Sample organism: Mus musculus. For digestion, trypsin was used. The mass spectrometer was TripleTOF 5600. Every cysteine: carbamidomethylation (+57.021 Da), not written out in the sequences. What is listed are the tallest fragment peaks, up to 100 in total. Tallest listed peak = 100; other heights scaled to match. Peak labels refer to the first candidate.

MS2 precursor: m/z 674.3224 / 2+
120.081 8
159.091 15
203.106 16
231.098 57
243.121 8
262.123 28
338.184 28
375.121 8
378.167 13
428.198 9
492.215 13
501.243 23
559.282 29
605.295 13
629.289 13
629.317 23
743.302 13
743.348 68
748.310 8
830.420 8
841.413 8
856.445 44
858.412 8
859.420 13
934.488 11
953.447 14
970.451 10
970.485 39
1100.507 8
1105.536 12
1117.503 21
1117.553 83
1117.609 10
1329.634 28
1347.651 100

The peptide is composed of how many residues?
Peptide length = 10 residues.

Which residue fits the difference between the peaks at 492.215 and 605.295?
The gap comes to 113.080. The residue that fits is leucine or isoleucine (L/I), residue mass 113.084.

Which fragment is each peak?
338.184 -> y(2), 501.243 -> y(3), 629.317 -> y(4), 743.348 -> y(5), 856.445 -> y(6), 970.485 -> y(7), 1117.553 -> y(8), 559.282 -> y(8)^2+, 231.098 -> b(2), 378.167 -> b(3), 492.215 -> b(4), 605.295 -> b(5), 953.447 -> y(7)-NH3, 1100.507 -> y(8)-NH3, 203.106 -> a(2), 120.081 -> immonium F

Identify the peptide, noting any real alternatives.
TEFNLNQYYR [0.99]

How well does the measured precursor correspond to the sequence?
m/z calculated: 674.3200. Resulting error: +3.5 ppm.

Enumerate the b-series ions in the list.
b2, b3, b4 and b5.

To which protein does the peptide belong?
Collagen alpha-1(XII) chain (Col12a1, Q60847), residues 190 to 199.

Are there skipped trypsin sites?
Zero missed sites.